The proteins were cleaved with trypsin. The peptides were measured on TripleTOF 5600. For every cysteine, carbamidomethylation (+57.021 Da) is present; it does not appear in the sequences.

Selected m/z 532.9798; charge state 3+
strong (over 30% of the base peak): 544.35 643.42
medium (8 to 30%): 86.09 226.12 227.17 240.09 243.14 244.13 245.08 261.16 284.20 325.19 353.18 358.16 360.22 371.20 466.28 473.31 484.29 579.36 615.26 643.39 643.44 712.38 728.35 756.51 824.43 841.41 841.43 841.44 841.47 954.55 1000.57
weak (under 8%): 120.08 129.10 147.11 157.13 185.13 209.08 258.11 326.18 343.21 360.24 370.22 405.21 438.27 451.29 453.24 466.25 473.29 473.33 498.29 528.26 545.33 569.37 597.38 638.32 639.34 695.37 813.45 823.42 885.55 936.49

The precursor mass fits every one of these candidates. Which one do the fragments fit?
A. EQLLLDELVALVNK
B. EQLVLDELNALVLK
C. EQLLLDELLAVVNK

Answer: A
b and y ions matched: 12 for A, 2 for B and 10 for C.

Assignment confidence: confident, 99%
Identified fragments: 261.16 [y2], 360.22 [y3], 473.31 [y4], 544.35 [y5], 643.42 [y6], 756.51 [y7], 885.55 [y8], 1000.57 [y9], 258.11 [b2], 371.20 [b3], 712.38 [b6], 841.43 [b7], 244.13 [y2-NH3], 240.09 [b2-H2O], 353.18 [b3-H2O], 466.28 [b4-H2O], 579.36 [b5-H2O], 695.37 [b6-NH3], 823.42 [b7-H2O], 936.49 [b8-H2O], 245.08 [internal DE], 86.09 [immonium L/I], 824.43 [b7-H2O M+1]